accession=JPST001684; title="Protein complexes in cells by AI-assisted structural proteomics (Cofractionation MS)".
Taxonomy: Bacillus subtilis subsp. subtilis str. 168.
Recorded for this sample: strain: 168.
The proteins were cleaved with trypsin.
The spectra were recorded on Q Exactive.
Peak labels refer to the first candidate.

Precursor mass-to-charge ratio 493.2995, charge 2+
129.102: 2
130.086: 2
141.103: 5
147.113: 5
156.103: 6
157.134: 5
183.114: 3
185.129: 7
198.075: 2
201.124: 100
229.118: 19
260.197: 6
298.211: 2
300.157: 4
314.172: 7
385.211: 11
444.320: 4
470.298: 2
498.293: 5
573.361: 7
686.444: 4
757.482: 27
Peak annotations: {"y1+": 147.113, "y2+": 260.197, "y4+": 444.320, "y5+": 573.361, "y6+": 686.444, "y7+": 757.482, "b2+": 229.118, "b3+": 300.157, "y1-H2O+": 129.102, "y1-NH3+": 130.086, "a2+": 201.124, "internal IA-CO": 157.134, "internal IA": 185.129, "internal IAL": 298.211, "internal ALE": 314.172, "internal ALEA": 385.211}
Putative peptide: DIALEALIK [high, 99%]
Mods: none; Chemical formula: C45H80N10O14; Precursor mass error: -1.1 ppm; Intensity explained: 90%; Taxon: Bacillus subtilis; Neutral mass: 984.584 Da; Order not fixed by the main ion series: D1-I2, A6-L7